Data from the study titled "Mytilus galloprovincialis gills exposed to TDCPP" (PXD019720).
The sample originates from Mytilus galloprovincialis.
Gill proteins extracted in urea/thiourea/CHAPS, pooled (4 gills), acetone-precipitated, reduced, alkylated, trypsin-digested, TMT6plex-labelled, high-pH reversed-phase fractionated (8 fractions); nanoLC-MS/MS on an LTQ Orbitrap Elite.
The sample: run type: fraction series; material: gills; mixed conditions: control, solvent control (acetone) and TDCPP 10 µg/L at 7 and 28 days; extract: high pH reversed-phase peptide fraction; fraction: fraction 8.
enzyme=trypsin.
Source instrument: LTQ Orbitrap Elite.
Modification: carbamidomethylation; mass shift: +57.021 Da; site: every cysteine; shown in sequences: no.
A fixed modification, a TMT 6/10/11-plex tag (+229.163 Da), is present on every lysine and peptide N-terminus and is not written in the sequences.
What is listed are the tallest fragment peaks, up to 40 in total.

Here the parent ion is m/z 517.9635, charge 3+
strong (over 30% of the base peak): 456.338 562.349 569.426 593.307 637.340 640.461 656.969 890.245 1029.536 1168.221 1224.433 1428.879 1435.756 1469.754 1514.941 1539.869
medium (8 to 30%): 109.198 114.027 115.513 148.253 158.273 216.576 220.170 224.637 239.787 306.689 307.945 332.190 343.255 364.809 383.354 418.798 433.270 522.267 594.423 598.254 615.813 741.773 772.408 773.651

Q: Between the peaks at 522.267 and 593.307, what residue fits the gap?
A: Gap 71.040: alanine (A), residue mass 71.037.

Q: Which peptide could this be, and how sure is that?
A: LLLAMSTAAEFR (confidence 99%)

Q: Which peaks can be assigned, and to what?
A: {"b1": 343.255, "b2": 456.338, "y4": 522.267, "b3": 569.426, "y5": 593.307, "b4": 640.461}